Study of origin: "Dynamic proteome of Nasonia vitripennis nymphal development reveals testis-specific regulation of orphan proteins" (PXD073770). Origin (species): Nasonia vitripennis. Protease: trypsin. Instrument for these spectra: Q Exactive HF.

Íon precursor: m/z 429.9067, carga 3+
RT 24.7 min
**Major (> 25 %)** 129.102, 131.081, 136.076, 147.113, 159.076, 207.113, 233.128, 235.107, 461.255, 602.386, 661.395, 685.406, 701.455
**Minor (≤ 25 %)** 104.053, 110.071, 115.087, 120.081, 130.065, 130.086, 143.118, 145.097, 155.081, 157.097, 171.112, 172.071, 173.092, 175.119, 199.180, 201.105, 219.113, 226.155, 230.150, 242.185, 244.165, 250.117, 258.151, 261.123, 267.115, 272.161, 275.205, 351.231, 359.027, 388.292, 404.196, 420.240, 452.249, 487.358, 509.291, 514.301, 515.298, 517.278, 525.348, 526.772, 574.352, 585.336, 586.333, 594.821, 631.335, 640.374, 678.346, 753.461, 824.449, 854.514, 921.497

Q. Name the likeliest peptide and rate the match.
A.
* VGNYTLDHLKK | firm, 99%

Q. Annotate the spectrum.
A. 110.071: imm. H, 129.102: a2, 130.086: y1-NH3, 136.076: imm. Y, 147.113: y1, 157.097: b2, 275.205: y2, 388.292: y3, 509.291: y8^2+, 525.348: y4, 594.821: y10^2+, 640.374: y5, 753.461: y6, 854.514: y7